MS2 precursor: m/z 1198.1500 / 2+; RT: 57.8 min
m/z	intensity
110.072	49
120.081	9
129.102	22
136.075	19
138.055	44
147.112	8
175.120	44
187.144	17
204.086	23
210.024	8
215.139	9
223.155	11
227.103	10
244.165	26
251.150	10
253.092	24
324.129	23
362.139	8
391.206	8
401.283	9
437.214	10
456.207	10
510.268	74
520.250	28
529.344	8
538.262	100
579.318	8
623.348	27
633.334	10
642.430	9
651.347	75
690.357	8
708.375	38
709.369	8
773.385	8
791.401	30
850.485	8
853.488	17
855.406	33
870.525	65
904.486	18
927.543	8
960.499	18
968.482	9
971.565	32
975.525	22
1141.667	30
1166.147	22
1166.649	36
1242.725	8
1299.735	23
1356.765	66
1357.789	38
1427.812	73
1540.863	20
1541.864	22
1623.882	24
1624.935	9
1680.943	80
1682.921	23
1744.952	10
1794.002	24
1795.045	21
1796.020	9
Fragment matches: 538.262 = b5 | 1680.943 = y17-CH4SO | 651.347 = b6 | 510.268 = a5 | 1427.812 = y14 | 1356.765 = y13 | 870.525 = y7 | 110.072 = H immonium | 175.120 = y1 | 708.375 = b7 | 1166.649 = precursor-CH4SO++ isotope | 855.406 = b8 | 971.565 = y8 | 791.401 = b8-CH4SO | 1141.667 = y10 | 520.250 = b5-H2O | 623.348 = a6 | 253.092 = DH internal | 324.129 = ADH internal | 1299.735 = y12 | 1541.864 = y15 isotope | 1166.147 = precursor-CH4SO++ | 975.525 = b10-CH4SO | 1540.863 = y15 | 904.486 = b9-CH4SO | 187.144 = a2 | 853.488 = y7-NH3 | 223.155 = HL-CO internal | 437.214 = LADH internal | 633.334 = b6-H2O | 1744.952 = y17 | 251.150 = HL internal | 642.430 = y5 | 215.139 = b2 | 401.283 = y3 | 968.482 = b9 | 529.344 = y4 | 1242.725 = y11 | 690.357 = b7-H2O
Sequence: TLADHLGM[Oxidation]IAGGTGITPMLQLIR [0.99]
Mods: oxidation on M8 | Precursor error: +3.8 ppm | Explained intensity: 75% | Protein's organism: Homo sapiens

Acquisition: Species: Homo sapiens. The enzyme used for digestion was trypsin. Fragmented by HCD.